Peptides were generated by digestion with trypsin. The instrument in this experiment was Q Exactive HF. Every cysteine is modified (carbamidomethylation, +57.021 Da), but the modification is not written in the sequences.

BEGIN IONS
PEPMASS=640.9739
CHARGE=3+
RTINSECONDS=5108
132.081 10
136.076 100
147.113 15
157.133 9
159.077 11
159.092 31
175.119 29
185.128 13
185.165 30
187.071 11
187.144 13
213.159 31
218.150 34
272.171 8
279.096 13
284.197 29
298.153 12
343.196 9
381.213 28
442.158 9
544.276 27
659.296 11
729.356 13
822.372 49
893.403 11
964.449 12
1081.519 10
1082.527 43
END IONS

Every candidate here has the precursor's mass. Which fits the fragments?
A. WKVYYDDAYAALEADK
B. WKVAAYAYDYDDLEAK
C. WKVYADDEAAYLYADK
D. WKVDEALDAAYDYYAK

Answer: D
Match counts for b and y ions: 1 for A, 2 for B, 1 for C and 9 for D.

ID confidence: very strong
Ion assignments: 147.113 y1, 218.150 y2, 381.213 y3, 544.276 y4, 659.296 y5, 822.372 y6, 893.403 y7, 964.449 y8, 729.356 b6, 298.153 b2-NH3, 157.133 int. AL-CO, 159.077 int. DA-CO, 185.128 int. AL, 187.071 int. DA, 279.096 int. YD, 343.196 int. KVD, 442.158 int. YDY, 136.076 imm Y, 159.092 imm W